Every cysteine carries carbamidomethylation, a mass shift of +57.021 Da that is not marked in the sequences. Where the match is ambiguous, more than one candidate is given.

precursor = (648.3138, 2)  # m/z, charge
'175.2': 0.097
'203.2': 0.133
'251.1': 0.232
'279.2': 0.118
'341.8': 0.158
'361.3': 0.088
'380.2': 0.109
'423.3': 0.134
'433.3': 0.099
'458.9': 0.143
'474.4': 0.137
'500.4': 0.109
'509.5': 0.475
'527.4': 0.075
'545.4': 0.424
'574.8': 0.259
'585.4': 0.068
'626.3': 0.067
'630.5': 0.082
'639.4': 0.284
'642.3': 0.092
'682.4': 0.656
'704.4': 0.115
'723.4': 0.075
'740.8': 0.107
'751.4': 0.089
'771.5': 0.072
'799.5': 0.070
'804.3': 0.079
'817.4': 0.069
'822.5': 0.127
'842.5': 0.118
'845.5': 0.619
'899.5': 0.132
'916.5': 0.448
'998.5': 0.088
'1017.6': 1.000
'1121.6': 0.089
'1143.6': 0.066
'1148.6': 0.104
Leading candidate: FMTAYHALADR (firm)
Modifications: none | Elemental formula: C58H86N16O16S | Calculated mass: 1294.6128 Da | Bond coverage: 9 of 10 | Neutral mass: 1294.613 Da | Stretches of unproven order: A9-D10
Peak identities: y1 at 175.2; y3 at 361.3; y4 at 474.4; y5 at 545.4; y6 at 682.4; y6(2+) at 341.8; y7 at 845.5; y8 at 916.5; y8(2+) at 458.9; y9 at 1017.6; y9(2+) at 509.5; y10 at 1148.6; y10(2+) at 574.8; b2 at 279.2; b3 at 380.2; b6 at 751.4; b7 at 822.5; b10 at 1121.6; y5-H2O at 527.4; y8-NH3 at 899.5; y9-H2O(2+) at 500.4; b4-H2O at 433.3; b7-H2O at 804.3; a2 at 251.1; a6 at 723.4; a4 or y7(2+) at 423.3; parent-H2O(2+) at 639.4

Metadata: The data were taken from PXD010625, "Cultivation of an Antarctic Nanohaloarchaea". The sample: run type: fraction series; organism: Candidatus Nanohaloarchaeum antarcticus with Halorubrum lacusprofundi (enrichment co-culture); material: cells (whole cell protein extract); extract: SDS-PAGE gel slice, in-gel trypsin digest; fraction: gel slice below 52 kDa. The proteins had been digested by trypsin. Note that the instrument was Orbitrap Fusion Lumos. The fragment scans are low resolution (about ±0.5 m/z).